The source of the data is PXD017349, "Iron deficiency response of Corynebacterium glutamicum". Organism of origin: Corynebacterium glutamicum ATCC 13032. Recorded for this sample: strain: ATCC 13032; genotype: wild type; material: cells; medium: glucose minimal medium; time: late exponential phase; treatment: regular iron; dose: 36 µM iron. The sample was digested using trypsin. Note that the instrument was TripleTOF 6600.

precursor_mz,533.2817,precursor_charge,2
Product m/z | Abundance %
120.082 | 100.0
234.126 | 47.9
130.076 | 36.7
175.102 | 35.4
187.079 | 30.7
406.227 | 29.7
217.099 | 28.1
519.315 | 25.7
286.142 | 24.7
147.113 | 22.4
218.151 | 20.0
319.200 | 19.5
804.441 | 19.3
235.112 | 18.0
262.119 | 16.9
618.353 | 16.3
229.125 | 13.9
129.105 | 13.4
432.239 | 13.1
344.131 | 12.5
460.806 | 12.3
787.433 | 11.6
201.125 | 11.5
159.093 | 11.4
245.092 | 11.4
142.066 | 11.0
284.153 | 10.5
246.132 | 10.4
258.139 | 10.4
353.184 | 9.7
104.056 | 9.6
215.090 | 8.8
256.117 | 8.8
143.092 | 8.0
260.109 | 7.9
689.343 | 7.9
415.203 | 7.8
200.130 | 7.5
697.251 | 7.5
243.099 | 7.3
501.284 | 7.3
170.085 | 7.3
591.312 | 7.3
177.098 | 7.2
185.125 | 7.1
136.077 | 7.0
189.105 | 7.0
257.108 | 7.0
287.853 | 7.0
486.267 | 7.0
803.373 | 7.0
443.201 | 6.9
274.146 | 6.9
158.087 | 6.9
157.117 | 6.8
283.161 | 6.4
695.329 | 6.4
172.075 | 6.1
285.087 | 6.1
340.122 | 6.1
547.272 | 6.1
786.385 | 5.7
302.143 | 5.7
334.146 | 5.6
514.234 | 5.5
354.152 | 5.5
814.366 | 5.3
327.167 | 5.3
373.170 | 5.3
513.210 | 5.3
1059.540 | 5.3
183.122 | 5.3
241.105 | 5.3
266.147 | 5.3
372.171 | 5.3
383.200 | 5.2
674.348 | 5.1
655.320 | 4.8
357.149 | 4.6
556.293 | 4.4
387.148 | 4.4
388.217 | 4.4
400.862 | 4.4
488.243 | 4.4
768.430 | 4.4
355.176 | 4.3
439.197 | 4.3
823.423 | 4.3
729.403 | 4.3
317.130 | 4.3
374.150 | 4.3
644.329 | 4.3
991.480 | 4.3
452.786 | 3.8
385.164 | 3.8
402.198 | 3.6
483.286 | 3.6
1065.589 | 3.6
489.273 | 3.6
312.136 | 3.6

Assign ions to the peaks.
120.082,imm F
147.113,y1
201.125,y2-NH3
218.151,y2
234.126,a2
245.092,b2-NH3
262.119,b2
286.142,GEV internal
319.200,y3
388.217,y4-H2O
406.227,y4
519.315,y5
729.403,y7-H2O
787.433,y8-NH3
804.441,y8

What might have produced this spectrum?
1. NFGEVLSTAK | 0.99